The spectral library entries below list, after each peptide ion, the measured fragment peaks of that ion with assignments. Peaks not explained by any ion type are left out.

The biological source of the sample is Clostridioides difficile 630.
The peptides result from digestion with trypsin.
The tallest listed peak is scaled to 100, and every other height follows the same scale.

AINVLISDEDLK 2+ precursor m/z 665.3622
494.297 3 b5-17
619.293 8 y5
706.326 35 y6
819.411 62 y7
932.492 100 y8
1031.564 17 y9
1145.605 44 y10
Chance of being right: 90%